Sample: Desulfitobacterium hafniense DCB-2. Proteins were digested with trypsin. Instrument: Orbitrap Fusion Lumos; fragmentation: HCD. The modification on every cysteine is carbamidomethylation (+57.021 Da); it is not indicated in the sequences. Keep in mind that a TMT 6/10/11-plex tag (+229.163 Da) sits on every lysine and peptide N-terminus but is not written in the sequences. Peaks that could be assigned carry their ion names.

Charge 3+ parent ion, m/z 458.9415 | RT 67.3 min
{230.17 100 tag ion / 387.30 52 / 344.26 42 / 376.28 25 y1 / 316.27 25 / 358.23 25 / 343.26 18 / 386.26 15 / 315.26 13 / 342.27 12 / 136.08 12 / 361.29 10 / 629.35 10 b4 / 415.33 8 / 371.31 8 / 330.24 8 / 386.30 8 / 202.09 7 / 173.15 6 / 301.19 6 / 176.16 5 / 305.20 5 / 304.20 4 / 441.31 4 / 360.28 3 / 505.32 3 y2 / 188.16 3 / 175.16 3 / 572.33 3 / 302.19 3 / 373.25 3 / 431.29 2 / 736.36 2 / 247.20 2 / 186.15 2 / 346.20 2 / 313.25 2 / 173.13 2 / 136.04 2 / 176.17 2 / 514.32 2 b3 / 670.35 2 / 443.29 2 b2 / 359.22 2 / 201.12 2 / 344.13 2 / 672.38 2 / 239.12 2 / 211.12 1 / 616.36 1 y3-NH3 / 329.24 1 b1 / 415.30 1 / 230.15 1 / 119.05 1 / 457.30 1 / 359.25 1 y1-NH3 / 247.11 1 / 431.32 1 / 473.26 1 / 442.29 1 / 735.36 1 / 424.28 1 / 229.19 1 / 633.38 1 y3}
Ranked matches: {"VNADIQEK": 0.90}
Chemical formula: C54[13C]8H105N13[15N]2O19
Theoretical neutral mass: 1373.7920 Da
Explained intensity: 29%
Backbone bonds with an ion: 7 of 7
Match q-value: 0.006
Protein match: Nuclease SbcCD subunit C (Dhaf_0760, B8FW38)
Position in protein: 399-406
Organism: Desulfitobacterium hafniense
Precursor neutral mass: 1373.803 Da